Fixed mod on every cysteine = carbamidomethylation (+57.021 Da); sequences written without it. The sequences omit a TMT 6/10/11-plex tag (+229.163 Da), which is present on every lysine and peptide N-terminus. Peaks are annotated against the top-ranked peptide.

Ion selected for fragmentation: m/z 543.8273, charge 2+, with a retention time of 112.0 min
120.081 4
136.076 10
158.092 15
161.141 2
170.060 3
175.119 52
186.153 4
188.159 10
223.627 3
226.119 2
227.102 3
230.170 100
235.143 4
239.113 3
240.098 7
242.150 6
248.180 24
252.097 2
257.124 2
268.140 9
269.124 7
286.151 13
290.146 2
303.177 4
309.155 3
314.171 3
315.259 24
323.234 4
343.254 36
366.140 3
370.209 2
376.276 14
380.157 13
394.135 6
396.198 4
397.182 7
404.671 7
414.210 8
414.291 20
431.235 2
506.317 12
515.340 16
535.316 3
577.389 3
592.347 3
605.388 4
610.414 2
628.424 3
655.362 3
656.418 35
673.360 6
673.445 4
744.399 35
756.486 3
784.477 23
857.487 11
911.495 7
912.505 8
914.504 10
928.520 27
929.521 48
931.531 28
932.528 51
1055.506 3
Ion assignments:
175.12 → y1 +R
303.18 → y2 +Q
431.24 → y3 +Q
673.36 → y5 +EL
744.40 → y6 +A
343.25 → b1 +I
414.29 → b2 +A
656.42 → b4 +EL
784.48 → b5 +Q
158.09 → y1-NH3
286.15 → y2-NH3
414.21 → y3-NH3
315.26 → a1
515.34 → a3
628.42 → a4
756.49 → a5
535.32 → prec-NH3^2
314.17 → int. AEL
370.21 → int. LQQ
230.17 → tag ion
Sequence: IAELQQR [75%] / LAELQQR [15%]
The sequence fits with Ile and with Leu.

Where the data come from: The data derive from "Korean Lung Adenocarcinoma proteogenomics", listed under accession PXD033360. Species of origin: Homo sapiens. The sample: material: lung tissue; clinical group: never-smoker lung adenocarcinoma without EGFR or ALK alteration; extract: tryptic peptides, high-pH reversed-phase fraction, global proteome; fraction: 17. The peptides result from digestion with trypsin. The spectra come from Q Exactive, and fragmentation was by HCD.